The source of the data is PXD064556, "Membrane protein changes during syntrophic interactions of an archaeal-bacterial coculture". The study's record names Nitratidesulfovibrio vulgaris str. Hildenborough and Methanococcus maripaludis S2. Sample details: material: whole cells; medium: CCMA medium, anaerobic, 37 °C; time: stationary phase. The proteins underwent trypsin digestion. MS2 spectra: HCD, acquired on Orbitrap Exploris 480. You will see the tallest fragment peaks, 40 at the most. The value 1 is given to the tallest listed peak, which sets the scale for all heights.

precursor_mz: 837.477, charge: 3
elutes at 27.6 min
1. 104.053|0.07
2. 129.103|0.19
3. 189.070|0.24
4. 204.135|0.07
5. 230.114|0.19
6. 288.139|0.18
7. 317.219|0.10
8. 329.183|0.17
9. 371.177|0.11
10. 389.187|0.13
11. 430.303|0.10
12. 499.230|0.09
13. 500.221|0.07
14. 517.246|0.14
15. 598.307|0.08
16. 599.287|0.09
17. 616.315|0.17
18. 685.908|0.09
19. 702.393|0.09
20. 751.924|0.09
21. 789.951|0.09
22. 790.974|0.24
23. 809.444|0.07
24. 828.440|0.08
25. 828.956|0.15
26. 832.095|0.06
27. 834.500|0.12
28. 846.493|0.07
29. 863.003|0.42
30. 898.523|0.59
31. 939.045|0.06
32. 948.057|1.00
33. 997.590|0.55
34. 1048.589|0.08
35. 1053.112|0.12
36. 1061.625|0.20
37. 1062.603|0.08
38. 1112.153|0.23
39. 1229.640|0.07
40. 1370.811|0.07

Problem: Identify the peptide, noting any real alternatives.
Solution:
1. MGVTQVVAGSPIGPNKDTSIKLIGK | very strong

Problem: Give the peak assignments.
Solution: Imm-M at 104.053, y1-H2O at 129.103, b2 at 189.070, y2 at 204.135, int(TQ) at 230.114, b3 at 288.139, y3 at 317.219, int(VTQ) at 329.183, b4-H2O at 371.177, b4 at 389.187, y4 at 430.303, b5-NH3 at 500.221, b5 at 517.246, b6-H2O at 598.307, b6-NH3 at 599.287, b6 at 616.315, y13++ at 685.908, y15++ at 790.974, y16++ at 834.500, y17++ at 863.003, y18++ at 898.523, y19-H2O++ at 939.045, y19++ at 948.057, y20++ at 997.590, y21-NH3++ at 1053.112, y21++ at 1061.625, y22++ at 1112.153, y13 at 1370.811

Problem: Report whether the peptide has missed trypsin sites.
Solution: Number missed: 2, directly after K16 and K21.

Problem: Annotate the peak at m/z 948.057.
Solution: That peak, m/z 948.057, is y19++: the last 19 residues (VAGSPIGPNKDTSIKLIGK), charge 2+.

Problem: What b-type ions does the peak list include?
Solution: b2, b3, b4, b5 and b6.

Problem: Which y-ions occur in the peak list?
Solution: y2, y3, y4, y13, y15, y16, y17, y18, y19, y20, y21 and y22.